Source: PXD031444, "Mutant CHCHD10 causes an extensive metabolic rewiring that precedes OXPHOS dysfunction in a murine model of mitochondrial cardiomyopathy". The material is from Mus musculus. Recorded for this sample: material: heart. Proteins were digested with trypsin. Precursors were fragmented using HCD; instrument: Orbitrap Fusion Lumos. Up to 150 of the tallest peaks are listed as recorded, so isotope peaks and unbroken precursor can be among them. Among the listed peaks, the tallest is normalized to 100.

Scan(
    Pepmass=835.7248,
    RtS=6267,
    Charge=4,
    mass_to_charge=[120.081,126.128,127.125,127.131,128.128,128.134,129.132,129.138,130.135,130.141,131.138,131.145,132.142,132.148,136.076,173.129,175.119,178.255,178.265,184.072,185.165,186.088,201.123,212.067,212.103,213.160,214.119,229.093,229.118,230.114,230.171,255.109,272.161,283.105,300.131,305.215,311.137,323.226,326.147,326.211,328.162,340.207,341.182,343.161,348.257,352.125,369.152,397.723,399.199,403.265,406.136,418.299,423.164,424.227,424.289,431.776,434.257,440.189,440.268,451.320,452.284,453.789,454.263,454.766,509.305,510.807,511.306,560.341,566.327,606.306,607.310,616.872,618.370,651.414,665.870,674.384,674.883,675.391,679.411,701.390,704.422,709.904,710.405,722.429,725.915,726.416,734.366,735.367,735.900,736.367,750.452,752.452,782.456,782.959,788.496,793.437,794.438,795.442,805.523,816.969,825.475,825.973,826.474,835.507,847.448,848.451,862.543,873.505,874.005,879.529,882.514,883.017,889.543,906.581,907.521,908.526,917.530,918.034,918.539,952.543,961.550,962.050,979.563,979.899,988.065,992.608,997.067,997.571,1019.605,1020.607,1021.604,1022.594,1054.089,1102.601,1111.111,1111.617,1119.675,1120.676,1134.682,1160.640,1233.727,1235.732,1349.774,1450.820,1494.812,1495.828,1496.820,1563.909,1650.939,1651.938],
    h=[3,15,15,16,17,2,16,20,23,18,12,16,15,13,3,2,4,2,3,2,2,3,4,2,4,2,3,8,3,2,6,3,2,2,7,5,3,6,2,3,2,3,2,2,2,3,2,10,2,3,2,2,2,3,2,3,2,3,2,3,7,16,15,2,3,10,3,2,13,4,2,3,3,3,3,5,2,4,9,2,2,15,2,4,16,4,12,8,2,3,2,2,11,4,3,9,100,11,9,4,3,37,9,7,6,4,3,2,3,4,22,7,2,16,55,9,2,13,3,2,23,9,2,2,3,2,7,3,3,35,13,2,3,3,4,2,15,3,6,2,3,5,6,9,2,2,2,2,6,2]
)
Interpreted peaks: [(175.119, "y1"), (805.523, "y4"), (403.265, "y4 2+"), (453.789, "y5 2+"), (1134.682, "y7"), (1235.732, "y8"), (618.370, "y8 2+"), (1349.774, "y9"), (1450.820, "y10"), (725.915, "y10 2+"), (1563.909, "y11"), (782.456, "y11 2+"), (1650.939, "y12"), (825.973, "y12 2+"), (882.514, "y13 2+"), (918.034, "y14 2+"), (961.550, "y15 2+"), (997.067, "y16 2+"), (1054.089, "y17 2+"), (1111.111, "y18 2+"), (1160.640, "y19 2+"), (452.284, "b1"), (509.305, "b2"), (566.327, "b3"), (679.411, "b4"), (794.438, "b5"), (907.521, "b6"), (1020.607, "b7"), (1119.675, "b8"), (1233.727, "b9"), (788.496, "y4-NH3"), (889.543, "y5-NH3"), (816.969, "y12-H2O 2+"), (873.505, "y13-H2O 2+"), (952.543, "y15-H2O 2+"), (988.065, "y16-H2O 2+"), (1102.601, "y18-NH3 2+"), (424.289, "a1"), (651.414, "a4"), (879.529, "a6"), (992.608, "a7"), (173.129, "internal IS-CO"), (185.165, "internal LV-CO"), (186.088, "internal NA"), (201.123, "internal IS"), (212.103, "internal ASA-H2O"), (213.160, "internal LV"), (214.119, "internal VN"), (229.093, "internal NN"), (229.118, "internal ID"), (230.114, "internal ASA"), (272.161, "internal SAI"), (300.131, "internal NNA"), (328.162, "internal VNN"), (343.161, "internal GGID"), (399.199, "internal VNNA"), (120.081, "immonium F"), (305.215, "intact tag"), (126.128, "tag reporter"), (127.125, "tag reporter"), (127.131, "tag reporter"), (128.128, "tag reporter"), (128.134, "tag reporter"), (129.132, "tag reporter"), (129.138, "tag reporter"), (130.135, "tag reporter"), (130.141, "tag reporter"), (131.138, "tag reporter"), (131.145, "tag reporter"), (132.142, "tag reporter"), (132.148, "tag reporter"), (726.416, "y10 2+ 13C"), (782.959, "y11 2+ 13C"), (795.442, "b5 13C"), (826.474, "y12 2+ 13C"), (874.005, "y13-H2O 2+ 13C"), (883.017, "y13 2+ 13C"), (908.526, "b6 13C"), (918.539, "y14 2+ 13C"), (962.050, "y15 2+ 13C"), (997.571, "y16 2+ 13C"), (1021.604, "b7 13C"), (1111.617, "y18 2+ 13C"), (1120.676, "b8 13C"), (1651.938, "y12 13C")]
Best match: [TMTpro]-FGGIDILVNNASAISLTNTLDTPTK[TMTpro]R, probability 0.99
Chemical formula: C135[13C]14H249N35[15N]4O46 | Calculated mass: 3338.8695 Da | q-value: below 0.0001 | Precursor neutral mass: 3338.870 Da | Order not fixed by the main ion series: L20-D21, P23-K25